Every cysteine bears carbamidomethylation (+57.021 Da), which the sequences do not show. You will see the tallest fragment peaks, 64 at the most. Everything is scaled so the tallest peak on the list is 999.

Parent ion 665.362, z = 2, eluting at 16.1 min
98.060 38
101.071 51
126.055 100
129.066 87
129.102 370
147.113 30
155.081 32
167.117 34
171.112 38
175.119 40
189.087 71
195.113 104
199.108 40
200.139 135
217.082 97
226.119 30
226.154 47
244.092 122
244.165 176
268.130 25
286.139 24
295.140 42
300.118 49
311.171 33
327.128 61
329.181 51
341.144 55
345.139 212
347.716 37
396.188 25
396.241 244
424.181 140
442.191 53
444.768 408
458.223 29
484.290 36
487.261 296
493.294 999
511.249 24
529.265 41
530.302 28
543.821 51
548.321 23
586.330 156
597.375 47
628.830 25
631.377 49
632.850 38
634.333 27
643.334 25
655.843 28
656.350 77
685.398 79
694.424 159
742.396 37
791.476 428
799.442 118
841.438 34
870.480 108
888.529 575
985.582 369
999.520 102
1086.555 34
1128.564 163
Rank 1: GADTPPPPPKQPK
Match confidence: 99%
Modifications: none | Chemical formula: C60H96N16O18 | Monoisotopic mass: 1328.7089 Da | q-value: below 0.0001 | Precursor neutral mass: 1328.709 Da
Fragment matches: y1+ (147.11), y2+ (244.17), y5+ (597.38), y6+ (694.42), y6++ (347.72), y7+ (791.48), y7++ (396.24), y8+ (888.53), y8++ (444.77), y9+ (985.58), y9++ (493.29), y10++ (543.82), b2+ (129.07), b3+ (244.09), b4+ (345.14), b5+ (442.19), b11+ (1086.56), y1-H2O+ (129.10), y2-H2O+ (226.15), b4-H2O+ (327.13), b5-H2O+ (424.18), a2+ (101.07), precursor-H2O++ (656.35), internal PP-CO (167.12), internal TP-CO (171.11), internal DT-CO (189.09), internal PP (195.11), internal TP (199.11), internal DT (217.08), internal QP (226.12), internal PPPKQ (548.32)

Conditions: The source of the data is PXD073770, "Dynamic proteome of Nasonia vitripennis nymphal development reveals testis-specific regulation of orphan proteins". Organism of origin: Nasonia vitripennis. Digest: trypsin. What were the spectra measured on? Q Exactive HF.